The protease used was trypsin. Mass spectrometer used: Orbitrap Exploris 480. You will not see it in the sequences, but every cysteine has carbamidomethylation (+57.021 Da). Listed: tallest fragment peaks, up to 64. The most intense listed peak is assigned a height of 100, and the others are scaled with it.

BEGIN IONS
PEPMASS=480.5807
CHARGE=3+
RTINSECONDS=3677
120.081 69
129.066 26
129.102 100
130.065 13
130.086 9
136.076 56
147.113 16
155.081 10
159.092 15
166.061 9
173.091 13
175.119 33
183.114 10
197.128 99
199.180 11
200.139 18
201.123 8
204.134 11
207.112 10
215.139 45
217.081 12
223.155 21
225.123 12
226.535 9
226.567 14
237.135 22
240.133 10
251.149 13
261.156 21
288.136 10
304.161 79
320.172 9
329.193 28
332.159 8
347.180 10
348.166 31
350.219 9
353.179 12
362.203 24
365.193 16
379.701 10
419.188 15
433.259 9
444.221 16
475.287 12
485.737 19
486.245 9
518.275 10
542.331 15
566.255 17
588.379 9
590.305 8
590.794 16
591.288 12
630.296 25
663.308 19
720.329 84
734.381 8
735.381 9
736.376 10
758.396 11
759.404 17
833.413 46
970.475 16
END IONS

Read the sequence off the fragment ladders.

A precursor at m/z 480.5807 with charge 3+ means a neutral mass of 1438.720 Da.

Beginning at water plus a proton (19.018), read the y ions from the C-terminus:
y1 175.119: +156.101 = R
y2 304.161: +129.042 = E
y3 419.188: +115.027 = D
y4 566.255: +147.067 = F
y5 663.308: +97.053 = P
y6 720.329: +57.021 = G
y7 833.413: +113.084 = L/I
y8 970.475: +137.062 = H
Interval from the last y ion to the full peptide (MH+): 469.25 = residues left unassigned

Putting the steps together: <gap 469.25>HLGPFDER. This is not a full sequence. Mass does not tell L from I, so L stands for either.

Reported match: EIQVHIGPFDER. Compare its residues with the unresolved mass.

469.25 Da is EIQV, whose residues add up to 469.254.
Whole peptide: calculated 1438.720 Da, measured 1438.720.

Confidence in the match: 99%
Matched peaks: 175.119 = y1, 304.161 = y2, 419.188 = y3, 566.255 = y4, 663.308 = y5, 332.159 = y5^2+, 720.329 = y6, 833.413 = y7, 970.475 = y8, 485.737 = y8^2+, 590.794 = y10-NH3^2+, 225.123 = b2-H2O, 353.179 = b3-H2O, 215.139 = a2, 350.219 = internal-VHI, 365.193 = internal-QVH, 120.081 = Imm-F